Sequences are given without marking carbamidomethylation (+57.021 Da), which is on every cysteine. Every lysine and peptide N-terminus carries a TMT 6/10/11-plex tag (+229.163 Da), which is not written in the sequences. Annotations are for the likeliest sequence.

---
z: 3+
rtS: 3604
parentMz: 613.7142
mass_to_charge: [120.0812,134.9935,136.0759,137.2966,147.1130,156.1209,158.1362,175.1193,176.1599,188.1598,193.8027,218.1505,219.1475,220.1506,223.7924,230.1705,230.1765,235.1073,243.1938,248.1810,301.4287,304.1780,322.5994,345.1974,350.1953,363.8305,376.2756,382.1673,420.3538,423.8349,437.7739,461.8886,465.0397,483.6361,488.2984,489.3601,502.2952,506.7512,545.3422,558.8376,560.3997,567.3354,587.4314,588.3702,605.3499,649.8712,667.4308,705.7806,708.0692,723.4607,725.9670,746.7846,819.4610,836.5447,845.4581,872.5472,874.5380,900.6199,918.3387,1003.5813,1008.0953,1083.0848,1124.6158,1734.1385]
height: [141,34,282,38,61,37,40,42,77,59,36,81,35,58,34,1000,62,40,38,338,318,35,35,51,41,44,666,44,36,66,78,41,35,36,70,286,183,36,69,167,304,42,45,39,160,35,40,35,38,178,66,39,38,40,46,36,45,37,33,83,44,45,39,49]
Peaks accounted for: 376.2756 [y(1)]; 489.3601 [y(2)]; 560.3997 [y(3)]; 723.4607 [y(4)]; 836.5447 [y(5)]; 587.4314 [b(1)]; 874.5380 [b(4)]; 437.7739 [b(4)++]; 1003.5813 [b(5)]; 502.2952 [b(5)++]; 558.8376 [b(6)++]; 136.0759 [Imm-Y]; 230.1705 [tag ion]
First choice: KGTEELYAIK
Match probability: 99%
Modifications: only the fixed ones | Elemental formula: C76[13C]12H146N15[15N]3O23 | Mass error: +4.7 ppm | Share of listed intensity explained: 52% | Backbone bonds with an ion: 7 of 9 | From protein: Protein kinase C alpha type (Prkca, P20444) | Protein positions: 359-368 | Taxon: Mus musculus | Order not shown by the fragments: G2-E4

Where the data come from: The analysed material came from Mus musculus. The sample: run type: fraction series; material: hippocampus; time: 12 months of age; extract: RIPA-insoluble fraction (8 M urea, 2% SDS); tmt mix: wild type and N40K transgenic; fraction: 15. The protease used was trypsin. The instrument was Q Exactive HF, and the fragmentation method was HCD.